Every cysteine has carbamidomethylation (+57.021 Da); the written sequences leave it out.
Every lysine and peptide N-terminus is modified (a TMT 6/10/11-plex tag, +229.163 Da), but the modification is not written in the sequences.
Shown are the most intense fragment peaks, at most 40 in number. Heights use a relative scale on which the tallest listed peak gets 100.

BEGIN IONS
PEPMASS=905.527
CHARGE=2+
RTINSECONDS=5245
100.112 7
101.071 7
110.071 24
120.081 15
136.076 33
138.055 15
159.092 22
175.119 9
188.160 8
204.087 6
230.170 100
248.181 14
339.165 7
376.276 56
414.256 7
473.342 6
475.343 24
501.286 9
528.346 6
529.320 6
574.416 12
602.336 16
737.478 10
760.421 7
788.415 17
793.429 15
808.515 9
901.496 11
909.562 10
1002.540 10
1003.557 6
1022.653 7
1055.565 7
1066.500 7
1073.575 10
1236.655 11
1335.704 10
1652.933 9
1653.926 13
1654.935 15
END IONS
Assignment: PSSTWLTAYVVK
P(correct): 0.99
Monoisotopic mass: 1809.0442 Da
Explained intensity: 67%
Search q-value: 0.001
Protein's organism: Canis lupus
Measured neutral mass: 1809.039 Da
Interpreted peaks:
mz,ion
376.276,y1
475.343,y2
574.416,y3
737.478,y4
808.515,y5
909.562,y6
1022.653,y7
414.256,b2
501.286,b3
602.336,b4
788.415,b5
901.496,b6
1002.540,b7
1073.575,b8
1236.655,b9
1335.704,b10
1055.565,b8-H2O
760.421,a5
136.076,Y immonium
159.092,W immonium
230.170,whole tag

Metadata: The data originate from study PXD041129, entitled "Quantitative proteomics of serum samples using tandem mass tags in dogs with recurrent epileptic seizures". Species of origin: Canis lupus. The protein sample was treated with trypsin for digestion. Data acquired on Q Exactive.